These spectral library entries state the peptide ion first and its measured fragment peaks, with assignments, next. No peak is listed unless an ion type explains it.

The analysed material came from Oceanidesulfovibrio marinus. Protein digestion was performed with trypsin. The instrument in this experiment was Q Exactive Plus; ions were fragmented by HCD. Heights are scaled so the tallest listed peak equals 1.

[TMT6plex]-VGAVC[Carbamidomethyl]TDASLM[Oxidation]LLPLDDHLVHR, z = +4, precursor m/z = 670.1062
556.36;1.00 <b4+>
551.29;0.83 <y9++>
1101.58;0.78 <y9+>
457.30;0.61 <b3+>
133.04;0.55 <Imm-C(cam)>
374.21;0.37 <internal LM[Oxidation]L>
175.12;0.28 <y1+>
607.84;0.25 <y10++>
230.17;0.23 <cleaved tag>
716.40;0.23 <b5+>
1072.53;0.15 <b9-H2O+>
312.18;0.15 <y2+>
932.46;0.15 <b7+>
377.11;0.13 <internal C[Carbamidomethyl]TD>
348.16;0.12 <internal SLM[Oxidation]>
110.07;0.12 <Imm-H>
411.25;0.11 <y3+>
737.90;0.11 <y12++>
776.41;0.10 <y6+>
891.44;0.10 <y7+>
664.38;0.10 <y11++>
326.17;0.10 <internal PLD>
Estimated confidence: almost certain, 99%

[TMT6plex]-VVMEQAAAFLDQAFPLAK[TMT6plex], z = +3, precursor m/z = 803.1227
657.45;1.00 <y4+>
120.08;0.32 <Imm-F>
1029.56;0.26 <b8+>
447.31;0.26 <y2+>
376.28;0.22 <y1+>
958.52;0.16 <b7+>
329.23;0.12 <y4++>
1176.63;0.12 <b9+>
887.49;0.12 <b6+>
816.45;0.11 <b5+>
875.55;0.10 <y6+>
560.40;0.10 <y3+>
230.17;0.10 <cleaved tag>
244.09;0.08 <internal DQ>
183.15;0.07 <internal PL-CO>
315.13;0.07 <internal DQA>
211.14;0.07 <internal PL>
376.19;0.06 <internal FLD>
357.18;0.06 <internal LDQ>
559.35;0.06 <b3+>
688.39;0.06 <b4+>
233.16;0.05 <internal FL-CO>
200.10;0.05 <internal QA>
261.16;0.05 <internal FL>
1118.64;0.04 <y8+>
402.76;0.04 <y5++>
219.11;0.03 <internal AF>
229.12;0.03 <internal LD>
428.31;0.03 <b2+>
428.21;0.03 <internal LDQA>
101.07;0.03 <Imm-Q>
258.11;0.03 <internal EQ>
290.15;0.03 <internal AAF>
447.22;0.03 <internal AFLD>
1404.74;0.03 <b11+>
1289.71;0.03 <b10+>
172.11;0.03 <internal QA-CO>
245.13;0.02 <internal FP>
Estimated confidence: almost certain, 99%